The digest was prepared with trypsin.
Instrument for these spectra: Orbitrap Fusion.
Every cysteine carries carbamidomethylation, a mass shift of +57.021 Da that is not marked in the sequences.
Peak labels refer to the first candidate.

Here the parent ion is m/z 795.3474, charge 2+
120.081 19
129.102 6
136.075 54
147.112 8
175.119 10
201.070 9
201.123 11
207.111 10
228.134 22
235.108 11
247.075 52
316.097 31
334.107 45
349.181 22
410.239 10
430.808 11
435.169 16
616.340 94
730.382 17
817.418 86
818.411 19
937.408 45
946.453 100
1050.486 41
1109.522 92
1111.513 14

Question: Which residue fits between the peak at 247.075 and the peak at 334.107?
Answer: The separation is 87.032, consistent with serine (S) at residue mass 87.032.

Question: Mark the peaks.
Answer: 175.119 [y1 +R] | 349.181 [y3 +SS] | 616.340 [y6 +PGL] | 730.382 [y7 +N] | 817.418 [y8 +S] | 946.453 [y9 +E] | 1109.522 [y10 +Y] | 247.075 [b2 +MD] | 334.107 [b3 +S] | 316.097 [b3-H2O] | 201.123 [int. LS] | 207.111 [int. SF-CO] | 235.108 [int. SF] | 120.081 [immonium F] | 136.075 [immonium Y]

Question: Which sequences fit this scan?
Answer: MDSFYESNPGLSSR (99%)

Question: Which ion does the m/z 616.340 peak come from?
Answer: Peak m/z 616.340 -> y6: the last 6 residues (PGLSSR), charge 1+.

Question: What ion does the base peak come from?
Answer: At m/z 946.453 the ion is y9, which denotes the last 9 residues (ESNPGLSSR), charge 1+.

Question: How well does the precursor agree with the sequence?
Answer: theoretical_mz=795.3487; error=-1.6 ppm.